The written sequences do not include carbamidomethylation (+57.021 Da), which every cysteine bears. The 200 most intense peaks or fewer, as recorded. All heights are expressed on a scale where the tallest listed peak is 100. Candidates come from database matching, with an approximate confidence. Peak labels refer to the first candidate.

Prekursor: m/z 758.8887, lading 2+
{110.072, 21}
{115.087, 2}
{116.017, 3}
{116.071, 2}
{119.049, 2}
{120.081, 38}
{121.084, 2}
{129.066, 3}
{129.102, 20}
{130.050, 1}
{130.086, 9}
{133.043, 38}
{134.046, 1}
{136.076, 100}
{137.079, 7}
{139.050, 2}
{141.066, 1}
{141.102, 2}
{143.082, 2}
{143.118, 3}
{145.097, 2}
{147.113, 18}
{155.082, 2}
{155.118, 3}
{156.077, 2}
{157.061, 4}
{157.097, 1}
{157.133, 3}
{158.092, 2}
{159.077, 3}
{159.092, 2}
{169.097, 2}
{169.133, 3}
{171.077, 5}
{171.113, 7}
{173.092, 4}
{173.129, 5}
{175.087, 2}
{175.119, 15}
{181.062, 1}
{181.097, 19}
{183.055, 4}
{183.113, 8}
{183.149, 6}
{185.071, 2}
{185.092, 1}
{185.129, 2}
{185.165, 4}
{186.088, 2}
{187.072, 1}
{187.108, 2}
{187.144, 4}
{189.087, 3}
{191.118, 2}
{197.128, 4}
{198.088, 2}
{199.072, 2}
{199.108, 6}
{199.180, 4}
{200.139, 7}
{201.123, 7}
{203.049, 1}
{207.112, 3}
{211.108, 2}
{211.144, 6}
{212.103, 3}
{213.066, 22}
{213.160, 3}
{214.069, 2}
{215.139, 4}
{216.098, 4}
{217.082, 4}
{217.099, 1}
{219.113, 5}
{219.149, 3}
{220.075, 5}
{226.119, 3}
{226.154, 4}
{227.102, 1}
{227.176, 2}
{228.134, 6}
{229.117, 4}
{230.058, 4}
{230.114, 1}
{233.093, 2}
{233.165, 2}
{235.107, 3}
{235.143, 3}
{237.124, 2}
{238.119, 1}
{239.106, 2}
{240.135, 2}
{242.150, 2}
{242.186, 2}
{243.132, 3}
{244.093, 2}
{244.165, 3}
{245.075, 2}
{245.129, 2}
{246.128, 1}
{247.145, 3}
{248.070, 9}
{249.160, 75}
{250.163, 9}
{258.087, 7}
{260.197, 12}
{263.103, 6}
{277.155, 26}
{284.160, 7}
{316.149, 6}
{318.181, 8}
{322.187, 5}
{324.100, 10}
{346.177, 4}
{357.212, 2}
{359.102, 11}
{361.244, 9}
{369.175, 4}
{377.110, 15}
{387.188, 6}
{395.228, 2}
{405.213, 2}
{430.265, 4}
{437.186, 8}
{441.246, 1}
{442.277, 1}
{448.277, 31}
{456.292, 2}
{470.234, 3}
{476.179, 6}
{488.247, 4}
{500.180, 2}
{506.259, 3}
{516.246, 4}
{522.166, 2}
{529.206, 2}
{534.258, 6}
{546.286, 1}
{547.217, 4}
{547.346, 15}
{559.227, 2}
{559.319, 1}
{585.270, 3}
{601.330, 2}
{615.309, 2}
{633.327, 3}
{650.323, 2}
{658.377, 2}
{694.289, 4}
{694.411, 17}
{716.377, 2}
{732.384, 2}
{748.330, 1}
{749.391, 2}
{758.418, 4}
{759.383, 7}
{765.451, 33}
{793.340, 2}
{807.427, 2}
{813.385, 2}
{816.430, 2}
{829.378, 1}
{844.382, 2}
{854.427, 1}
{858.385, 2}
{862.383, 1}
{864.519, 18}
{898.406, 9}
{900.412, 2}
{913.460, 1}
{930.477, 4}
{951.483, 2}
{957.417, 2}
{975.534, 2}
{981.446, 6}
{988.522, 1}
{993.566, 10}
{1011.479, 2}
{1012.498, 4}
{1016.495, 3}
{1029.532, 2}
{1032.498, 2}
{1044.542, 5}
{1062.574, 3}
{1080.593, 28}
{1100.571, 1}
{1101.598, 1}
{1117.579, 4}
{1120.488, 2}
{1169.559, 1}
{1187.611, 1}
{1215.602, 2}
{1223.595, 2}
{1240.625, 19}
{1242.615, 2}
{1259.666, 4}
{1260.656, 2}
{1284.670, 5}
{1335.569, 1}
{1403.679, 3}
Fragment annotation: 147.113 (y1 +K), 260.197 (y2 +L), 361.244 (y3 +T), 448.277 (y4 +S), 547.346 (y5 +V), 694.411 (y6 +F), 765.451 (y7 +A), 864.519 (y8 +V), 993.566 (y9 +E), 1080.593 (y10 +S), 1240.625 (y11 +C), 1403.679 (y12 +Y), 277.155 (b2 +IY), 437.186 (b3 +C), 129.102 (y1-H2O), 130.086 (y1-NH3), 242.186 (y2-H2O), 430.265 (y4-H2O), 1062.574 (y10-H2O), 1223.595 (y11-NH3), 249.160 (a2), 143.118 (VA-CO internal), 169.097 (VS-H2O internal), 171.077 (ST-H2O internal), 171.113 (VA internal), 187.108 (VS internal), 187.144 (TL-CO internal), 189.087 (ST internal), 191.118 (AF-CO internal), 197.128 (TL-H2O internal), 199.072 (SE-H2O internal), 201.123 (EV-CO internal), 211.108 (EV-H2O internal), 215.139 (TL internal), 217.082 (SE internal), 219.113 (AF internal), 219.149 (FV-CO internal), 220.075 (CS-CO internal), 229.117 (EV internal), 230.058 (CS-H2O internal), 247.145 (FV internal), 248.070 (CS internal), 316.149 (SEV internal), 318.181 (VAF internal), 324.100 (YC internal), 359.102 (CSE-H2O internal), 377.110 (CSE internal), 387.188 (SEVA internal), 405.213 (AFVS internal), 476.179 (CSEV internal), 120.081 (F immonium), 133.043 (C(cam) immonium), 136.076 (Y immonium), 121.084 (F immonium M+1), 134.046 (C(cam) immonium M+1), 137.079 (Y immonium M+1), 250.163 (a2 M+1)
Sequences that fit:
* IYCSEVAFVSTLK: 99%
Modifications: only the fixed ones
Monoisotopic mass: 1515.7643 Da
Precursor error: -1.0 ppm
Bond coverage: 12 of 12
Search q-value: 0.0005

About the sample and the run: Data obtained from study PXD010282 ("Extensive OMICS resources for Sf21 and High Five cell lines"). Species listed for the study: Spodoptera frugiperda and Trichoplusia ni. Conditions of this sample: strain: Sf21; material: cells; extract: tryptic peptides, high pH reversed-phase prefractionated; method: MaxQuant Andromeda peak list, HCD FTMS. Digestion of the proteins employed trypsin. Charge deconvolution was applied to those fragments whose charge was readable.